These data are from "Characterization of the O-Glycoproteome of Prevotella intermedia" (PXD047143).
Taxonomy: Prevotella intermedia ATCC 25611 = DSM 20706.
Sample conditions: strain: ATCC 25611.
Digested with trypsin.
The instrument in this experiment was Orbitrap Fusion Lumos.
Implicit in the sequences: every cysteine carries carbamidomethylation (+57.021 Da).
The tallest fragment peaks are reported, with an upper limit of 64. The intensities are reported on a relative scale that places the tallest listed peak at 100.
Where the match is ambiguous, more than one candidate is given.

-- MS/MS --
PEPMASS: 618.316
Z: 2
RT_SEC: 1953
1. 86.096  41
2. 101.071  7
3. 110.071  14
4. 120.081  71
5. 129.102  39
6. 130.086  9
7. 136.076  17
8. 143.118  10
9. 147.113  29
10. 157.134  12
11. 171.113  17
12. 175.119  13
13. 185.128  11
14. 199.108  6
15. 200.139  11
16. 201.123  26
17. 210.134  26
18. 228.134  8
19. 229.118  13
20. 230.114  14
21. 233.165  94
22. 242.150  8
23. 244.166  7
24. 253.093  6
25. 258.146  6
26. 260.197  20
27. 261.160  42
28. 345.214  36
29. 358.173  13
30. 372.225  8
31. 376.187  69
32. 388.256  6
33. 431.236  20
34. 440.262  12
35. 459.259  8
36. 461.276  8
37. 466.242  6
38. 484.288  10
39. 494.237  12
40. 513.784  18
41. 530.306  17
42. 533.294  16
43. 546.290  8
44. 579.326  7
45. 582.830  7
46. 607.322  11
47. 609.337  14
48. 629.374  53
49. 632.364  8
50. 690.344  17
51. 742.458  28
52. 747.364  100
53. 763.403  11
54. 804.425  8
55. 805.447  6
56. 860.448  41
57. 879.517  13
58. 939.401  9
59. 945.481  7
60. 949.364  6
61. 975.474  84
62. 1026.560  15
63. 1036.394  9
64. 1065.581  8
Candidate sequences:
#1 FLDIGGSSNPTK: very strong
Formula: C54H86N14O19
Calculated monoisotopic mass: 1234.6194 Da
Share of listed intensity explained: 60%
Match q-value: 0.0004
Protein's organism: Prevotella intermedia
Precursor neutral mass: 1234.617 Da
Specificity: one end was not made by the enzyme
Peak assignments: 147.113 = y1 +K, 345.214 = y3 +PT, 459.259 = y4 +N, 747.364 = y8, 860.448 = y9 +I, 975.474 = y10 +D, 261.160 = b2 +FL, 376.187 = b3 +D, 546.290 = b5 +IG, 690.344 = b7 +GS, 129.102 = y1-H2O, 130.086 = y1-NH3, 358.173 = b3-H2O, 233.165 = a2, 143.118 = internal-IG-CO, 171.113 = internal-IG, 199.108 = internal-PT, 201.123 = internal-LD-CO, 228.134 = internal-IGG, 229.118 = internal-LD, 86.096 = immonium L/I, 120.081 = immonium F